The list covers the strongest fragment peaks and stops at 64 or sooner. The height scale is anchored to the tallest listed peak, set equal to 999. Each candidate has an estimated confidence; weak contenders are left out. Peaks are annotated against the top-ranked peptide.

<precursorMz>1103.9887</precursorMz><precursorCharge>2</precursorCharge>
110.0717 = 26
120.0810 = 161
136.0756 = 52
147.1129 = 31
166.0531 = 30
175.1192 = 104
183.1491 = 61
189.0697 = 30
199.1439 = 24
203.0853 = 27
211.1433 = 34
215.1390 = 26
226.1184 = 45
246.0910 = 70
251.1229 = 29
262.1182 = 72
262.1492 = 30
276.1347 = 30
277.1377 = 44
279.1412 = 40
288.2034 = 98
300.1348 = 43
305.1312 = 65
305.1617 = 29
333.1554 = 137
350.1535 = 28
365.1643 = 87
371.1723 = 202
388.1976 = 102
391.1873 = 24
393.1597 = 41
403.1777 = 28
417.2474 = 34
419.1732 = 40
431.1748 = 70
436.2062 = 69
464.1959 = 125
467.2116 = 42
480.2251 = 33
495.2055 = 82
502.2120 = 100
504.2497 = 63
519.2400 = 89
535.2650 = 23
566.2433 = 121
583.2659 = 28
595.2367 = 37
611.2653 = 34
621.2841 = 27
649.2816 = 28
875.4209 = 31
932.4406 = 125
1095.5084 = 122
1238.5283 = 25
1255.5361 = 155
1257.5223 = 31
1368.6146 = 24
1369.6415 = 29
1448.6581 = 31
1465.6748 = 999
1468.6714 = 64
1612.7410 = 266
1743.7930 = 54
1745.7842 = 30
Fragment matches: y1 +R at 175.1192; y2 +L at 288.2034; y3 +E at 417.2474; y7 at 875.4209; y8 +G at 932.4406; y9 +Y at 1095.5084; y10 +C[Carbamidomethyl] at 1255.5361; y11 +I at 1368.6146; y12 +P at 1465.6748; y13 +F at 1612.7410; y14 +M at 1743.7930; b2 +MG at 189.0697; b3 +G at 246.0910; b4 +F at 393.1597; b5 +A at 464.1959; b6 +M at 595.2367; y12-NH3 at 1448.6581; b11-H2O at 1257.5223; a4 at 365.1643; int. PI-CO at 183.1491; int. AM at 203.0853; int. PI at 211.1433; int. GGF at 262.1182; int. GFA at 276.1347; int. GGFA at 333.1554; int. FAM at 350.1535; int. PIC[Carbamidomethyl] at 371.1723; imm. F at 120.0810; imm. Y at 136.0756
Proposed sequence: MGGFAMFPIC[Carbamidomethyl]YGSQNEELR [secure]
Mass error: -0.8 ppm; Intensity explained: 67%; Backbone bonds with an ion: 14 of 18; Order taken from the database: M1-G2, S13-E16

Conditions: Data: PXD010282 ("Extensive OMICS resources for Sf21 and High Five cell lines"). The study covers Spodoptera frugiperda and Trichoplusia ni. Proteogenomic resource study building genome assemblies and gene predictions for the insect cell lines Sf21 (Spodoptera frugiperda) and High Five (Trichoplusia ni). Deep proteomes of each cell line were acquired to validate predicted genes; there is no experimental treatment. Conditions of this sample: strain: Sf21; material: cells; extract: tryptic peptides, high pH reversed-phase prefractionated; method: MaxQuant Andromeda peak list, HCD FTMS. Cleaved with trypsin. Multiply charged fragments may be listed at their singly charged m/z, since the data were charge-deconvoluted.